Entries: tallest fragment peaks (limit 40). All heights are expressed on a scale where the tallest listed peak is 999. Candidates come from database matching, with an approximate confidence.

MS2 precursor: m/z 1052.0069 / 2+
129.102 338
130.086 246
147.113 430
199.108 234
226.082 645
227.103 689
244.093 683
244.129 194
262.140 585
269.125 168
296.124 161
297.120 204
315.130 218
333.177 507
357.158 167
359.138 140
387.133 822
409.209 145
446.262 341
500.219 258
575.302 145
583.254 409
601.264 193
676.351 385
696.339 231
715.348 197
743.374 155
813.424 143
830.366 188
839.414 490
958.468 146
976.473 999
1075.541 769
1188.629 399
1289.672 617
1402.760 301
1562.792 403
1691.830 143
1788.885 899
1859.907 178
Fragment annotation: {"147.11": "y1 +K", "262.14": "y2 +D", "333.18": "y3 +A", "446.26": "y4 +L", "575.30": "y5 +E", "676.35": "y6 +T", "839.41": "y7 +Y", "976.47": "y8 +H", "1075.54": "y9 +V", "1188.63": "y10 +I", "1289.67": "y11 +T", "1402.76": "y12 +L", "1562.79": "y13 +C[Carbamidomethyl]", "1691.83": "y14 +E", "1788.89": "y15 +P", "1859.91": "y16 +A", "244.09": "b2 +EN", "315.13": "b3 +A", "129.10": "y1-H2O", "130.09": "y1-NH3", "244.13": "y2-H2O", "958.47": "y8-H2O", "226.08": "b2-H2O", "297.12": "b3-H2O", "199.11": "internal PE-CO", "227.10": "internal PE", "387.13": "internal PEC[Carbamidomethyl]", "500.22": "internal PEC[Carbamidomethyl]L", "601.26": "internal PEC[Carbamidomethyl]LT"}
Best match: ENAPEC[Carbamidomethyl]LTIVHYTELADK 0.99
Mods: carbamidomethylation on C6
Calculated mass: 2101.9990 Da
Precursor error: +0.1 ppm
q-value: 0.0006
From protein: ATP synthase mitochondrial F1 complex assembly factor 1 (LOC118270114, A0A2H1V782)
Position in protein: 199-216
Taxon: Spodoptera frugiperda
Neutral mass: 2101.999 Da

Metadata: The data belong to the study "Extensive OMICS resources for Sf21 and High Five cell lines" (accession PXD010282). Species in the dataset: Spodoptera frugiperda and Trichoplusia ni. Experimental condition: strain: Sf21; material: cells; extract: tryptic peptides, high pH reversed-phase prefractionated; method: MaxQuant Andromeda peak list, HCD FTMS. The digesting enzyme was trypsin. Where isotope peaks gave a fragment's charge, it was converted to its singly charged m/z.